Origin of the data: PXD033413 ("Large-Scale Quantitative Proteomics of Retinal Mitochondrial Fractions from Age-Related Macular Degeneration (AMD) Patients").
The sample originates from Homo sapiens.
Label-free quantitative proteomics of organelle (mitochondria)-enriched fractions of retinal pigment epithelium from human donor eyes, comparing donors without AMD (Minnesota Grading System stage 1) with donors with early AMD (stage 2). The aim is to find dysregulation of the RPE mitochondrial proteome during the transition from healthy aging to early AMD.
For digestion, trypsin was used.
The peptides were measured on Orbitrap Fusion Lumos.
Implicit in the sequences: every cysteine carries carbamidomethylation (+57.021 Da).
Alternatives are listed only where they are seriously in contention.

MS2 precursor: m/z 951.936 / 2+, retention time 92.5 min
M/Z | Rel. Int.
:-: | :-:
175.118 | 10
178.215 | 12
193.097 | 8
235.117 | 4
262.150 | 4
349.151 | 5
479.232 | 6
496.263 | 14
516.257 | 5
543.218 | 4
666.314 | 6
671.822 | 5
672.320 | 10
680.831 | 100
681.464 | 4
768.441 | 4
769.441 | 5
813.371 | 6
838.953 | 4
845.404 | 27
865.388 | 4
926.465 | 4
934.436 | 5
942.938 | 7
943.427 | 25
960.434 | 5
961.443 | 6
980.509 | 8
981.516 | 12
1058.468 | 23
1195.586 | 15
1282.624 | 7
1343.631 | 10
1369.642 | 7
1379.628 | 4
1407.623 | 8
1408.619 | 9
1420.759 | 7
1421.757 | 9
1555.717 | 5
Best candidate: GPSWDPFRDWYPHSR [fairly confident, 90%]
Chemical formula: C89H115N25O23; Calculated monoisotopic mass: 1901.8598 Da; Intensity explained: 61%; Bonds covered: 6 of 14; Protein match: Heat shock protein beta-1 (HSPB1, P04792); Position in protein: 13-27; Protein's organism: Homo sapiens; Neutral mass: 1901.857 Da; Stretches of unproven order: G1-D5, P6-R8, W10-Y11, P12-H13
Matched peaks: y1 (175.12), internal PH (235.12), y2 (262.15), y4-NH3 (479.23), y4 (496.26), internal DPFR (516.26), b5 (543.22), y10-H2O^2 (671.82), y10-NH3^2 (672.32), y10^2 (680.83), y6 (845.40), prec-H2O^2 (942.94), y7 (960.43), y7 13C (961.44), b9 (1058.47), y10-NH3 (1343.63), b11 (1407.62), b11 13C (1408.62)